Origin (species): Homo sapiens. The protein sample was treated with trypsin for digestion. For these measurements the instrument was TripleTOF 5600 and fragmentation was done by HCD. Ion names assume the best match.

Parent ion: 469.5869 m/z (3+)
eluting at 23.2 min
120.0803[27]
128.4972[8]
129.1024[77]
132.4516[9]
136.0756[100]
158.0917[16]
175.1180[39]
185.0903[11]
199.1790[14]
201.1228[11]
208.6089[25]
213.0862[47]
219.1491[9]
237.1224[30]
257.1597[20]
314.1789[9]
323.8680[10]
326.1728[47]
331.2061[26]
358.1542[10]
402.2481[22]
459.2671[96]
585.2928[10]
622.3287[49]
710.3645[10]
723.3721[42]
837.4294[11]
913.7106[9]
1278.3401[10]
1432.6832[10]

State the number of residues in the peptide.
A total of 13 residues.

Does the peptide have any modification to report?
Nope.

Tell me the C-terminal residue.
That is arginine (R).

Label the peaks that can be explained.
175.1180 → y(1)
331.2061 → y(3)
402.2481 → y(4)
459.2671 → y(5)
622.3287 → y(6)
723.3721 → y(7)
158.0917 → y(1)-NH3
257.1597 → y(2)-NH3
314.1789 → y(3)-NH3
185.0903 → internal PD-CO
201.1228 → internal VT
213.0862 → internal PD
136.0756 → imm(Y)

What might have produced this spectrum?
MKPDIVTYGAGVR
P(correct): 98%
Not ruled out: none close

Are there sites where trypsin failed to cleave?
The peptide contains none.

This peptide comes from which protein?
Membrane-bound transcription factor site-1 protease (MBTPS1, Q14703), residues 387 to 399.